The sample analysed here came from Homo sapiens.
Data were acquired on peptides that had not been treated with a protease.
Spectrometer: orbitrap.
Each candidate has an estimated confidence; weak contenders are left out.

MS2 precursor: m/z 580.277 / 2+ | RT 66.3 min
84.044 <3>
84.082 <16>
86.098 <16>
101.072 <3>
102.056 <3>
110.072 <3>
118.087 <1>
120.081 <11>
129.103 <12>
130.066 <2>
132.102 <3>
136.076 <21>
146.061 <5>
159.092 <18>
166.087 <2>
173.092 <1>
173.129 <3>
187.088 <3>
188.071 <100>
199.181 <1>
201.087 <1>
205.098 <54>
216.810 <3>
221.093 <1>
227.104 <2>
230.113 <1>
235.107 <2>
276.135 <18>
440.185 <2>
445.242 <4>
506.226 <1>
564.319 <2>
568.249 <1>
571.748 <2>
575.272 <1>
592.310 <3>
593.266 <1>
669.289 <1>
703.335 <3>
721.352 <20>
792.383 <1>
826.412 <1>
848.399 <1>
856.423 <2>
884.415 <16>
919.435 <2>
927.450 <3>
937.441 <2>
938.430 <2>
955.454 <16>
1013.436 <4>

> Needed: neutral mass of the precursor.
(m/z − 1.00728) × 2 = 1158.539 Da.

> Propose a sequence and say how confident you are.
KSTQFEYAW
Confidence: 99%

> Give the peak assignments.
205.098 -> y1, 276.135 -> y2, 445.242 -> b4, 592.310 -> b5, 721.352 -> b6, 884.415 -> b7, 955.454 -> b8, 187.088 -> y1-H2O, 1013.436 -> y8-H2O, 937.441 -> b8-H2O, 938.430 -> b8-NH3, 564.319 -> a5, 856.423 -> a7, 230.113 -> internal-TQ, 235.107 -> internal-YA, 440.185 -> internal-FEY, 506.226 -> internal-TQFE, 84.044 -> imm E-H2O, 84.082 -> imm K-NH3, 101.072 -> imm Q, 102.056 -> imm E, 120.081 -> imm F, 136.076 -> imm Y, 159.092 -> imm W

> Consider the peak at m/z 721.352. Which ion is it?
The annotation at m/z 721.352 is b6, which stands for the first 6 residues (KSTQFE), charge 1+.

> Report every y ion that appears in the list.
y1 and y2.

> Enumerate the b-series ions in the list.
b4, b5, b6, b7 and b8.

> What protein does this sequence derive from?
Mitochondrial fission 1 protein (FIS1, Q9Y3D6), residues 32 to 40.